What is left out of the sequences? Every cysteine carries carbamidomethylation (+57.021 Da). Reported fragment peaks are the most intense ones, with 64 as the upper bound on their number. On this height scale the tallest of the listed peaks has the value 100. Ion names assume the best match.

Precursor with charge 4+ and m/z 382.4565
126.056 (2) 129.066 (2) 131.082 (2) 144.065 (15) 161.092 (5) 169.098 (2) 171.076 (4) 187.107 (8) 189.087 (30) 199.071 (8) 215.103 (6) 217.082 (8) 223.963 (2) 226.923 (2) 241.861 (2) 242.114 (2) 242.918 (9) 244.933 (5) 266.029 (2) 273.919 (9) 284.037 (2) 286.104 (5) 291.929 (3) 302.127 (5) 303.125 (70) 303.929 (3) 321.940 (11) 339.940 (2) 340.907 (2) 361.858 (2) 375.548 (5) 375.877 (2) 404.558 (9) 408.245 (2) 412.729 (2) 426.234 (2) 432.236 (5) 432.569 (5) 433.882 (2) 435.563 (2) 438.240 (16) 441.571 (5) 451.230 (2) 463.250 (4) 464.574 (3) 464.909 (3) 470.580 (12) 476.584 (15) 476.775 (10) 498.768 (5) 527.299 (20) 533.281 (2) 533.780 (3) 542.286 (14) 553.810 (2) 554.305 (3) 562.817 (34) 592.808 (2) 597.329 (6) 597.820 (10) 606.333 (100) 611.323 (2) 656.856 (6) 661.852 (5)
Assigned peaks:
  606.333 y10²⁺
  562.817 y9²⁺
  189.087 int(TS)
  527.299 y8²⁺
  438.240 y11³⁺
  476.584 y12³⁺
  476.775 y7²⁺
  597.820 y10-NH3²⁺
  404.558 y10³⁺
  217.082 int(DT)
  187.107 a2
  199.071 int(DT-H2O)
  597.329 y10-H2O²⁺
  656.856 y11²⁺
  215.103 b2
  161.092 int(TS-CO)
  375.548 y9³⁺
  171.076 int(TS-H2O)
  554.305 y9-NH3²⁺
  408.245 y6²⁺
  553.810 y9-H2O²⁺
Suggested sequence: VDTSATHREVQRK (99%)
Formula: C62H107N23O22
Error: +0.5 ppm
Explained intensity: 56%
Bond coverage: 7 of 12
Protein match: Dystonin (DST, Q03001)
Neutral mass: 1525.797 Da
Residues the ladder does not order: R8-K13

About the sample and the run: Source species: Homo sapiens. Cleavage enzyme: trypsin. Which fragmentation method? HCD.